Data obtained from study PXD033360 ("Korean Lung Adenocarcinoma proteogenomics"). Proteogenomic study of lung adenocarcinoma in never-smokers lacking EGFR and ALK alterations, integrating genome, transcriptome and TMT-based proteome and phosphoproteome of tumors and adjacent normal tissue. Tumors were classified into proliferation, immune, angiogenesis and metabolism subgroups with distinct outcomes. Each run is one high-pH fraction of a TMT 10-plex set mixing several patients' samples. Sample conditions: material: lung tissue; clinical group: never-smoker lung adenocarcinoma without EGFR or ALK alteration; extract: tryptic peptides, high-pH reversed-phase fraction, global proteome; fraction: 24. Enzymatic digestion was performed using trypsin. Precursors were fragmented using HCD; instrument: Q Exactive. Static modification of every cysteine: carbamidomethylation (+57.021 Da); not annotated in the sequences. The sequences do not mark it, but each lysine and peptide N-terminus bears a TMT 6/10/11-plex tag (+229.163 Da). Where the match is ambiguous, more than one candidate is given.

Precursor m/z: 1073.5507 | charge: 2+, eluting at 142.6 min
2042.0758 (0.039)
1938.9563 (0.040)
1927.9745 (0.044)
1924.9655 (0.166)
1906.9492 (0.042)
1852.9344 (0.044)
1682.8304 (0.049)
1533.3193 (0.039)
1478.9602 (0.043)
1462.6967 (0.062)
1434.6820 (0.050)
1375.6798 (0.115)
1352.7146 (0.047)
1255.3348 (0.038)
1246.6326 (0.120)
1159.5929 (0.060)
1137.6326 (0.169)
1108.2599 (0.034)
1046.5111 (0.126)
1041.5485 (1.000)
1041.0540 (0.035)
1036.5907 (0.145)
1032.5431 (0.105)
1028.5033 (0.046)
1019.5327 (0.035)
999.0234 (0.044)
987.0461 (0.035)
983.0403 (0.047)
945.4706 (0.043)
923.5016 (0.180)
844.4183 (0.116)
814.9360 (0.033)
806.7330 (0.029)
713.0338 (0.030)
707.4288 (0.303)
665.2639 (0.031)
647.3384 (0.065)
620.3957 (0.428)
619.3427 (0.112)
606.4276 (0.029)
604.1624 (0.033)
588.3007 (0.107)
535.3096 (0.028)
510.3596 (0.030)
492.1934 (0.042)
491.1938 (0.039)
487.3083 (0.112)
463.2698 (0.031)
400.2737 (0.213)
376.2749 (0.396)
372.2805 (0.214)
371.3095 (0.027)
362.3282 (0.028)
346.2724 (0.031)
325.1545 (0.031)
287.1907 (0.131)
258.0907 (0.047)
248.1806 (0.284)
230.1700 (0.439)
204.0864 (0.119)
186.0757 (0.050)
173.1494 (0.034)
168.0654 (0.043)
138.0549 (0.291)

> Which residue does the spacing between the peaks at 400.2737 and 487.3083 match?
Difference 87.0346, in line with serine (S) (residue mass 87.0320).

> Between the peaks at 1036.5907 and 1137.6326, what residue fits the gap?
Observed difference: 101.0419. Matching residue: threonine (T). Residue mass: 101.0477.

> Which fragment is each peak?
y1	376.2749
y3	620.3957
y4	707.4288
y6	923.5016
y7	1036.5907
y8	1137.6326
y10	1352.7146
b1	287.1907
b2	400.2737
b3	487.3083
b4	647.3384
y13-CH4SO	1682.8304
b6-CH4SO	844.4183
b7-CH4SO	945.4706
b8-CH4SO	1046.5111
b9-CH4SO	1159.5929
b10-CH4SO	1246.6326
b12-CH4SO	1462.6967
a2	372.2805
a4	619.3427
precursor-CH4SO++	1041.5485
whole tag	230.1700

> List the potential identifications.
GISCM(ox)NTTLSESPFK
Assignment confidence: 99%
Also possible: none

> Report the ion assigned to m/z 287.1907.
The signal at m/z 287.1907 corresponds to b1, namely the first residue (G), charge 1+.

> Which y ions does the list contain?
y1, y3, y4, y6, y7, y8 and y10.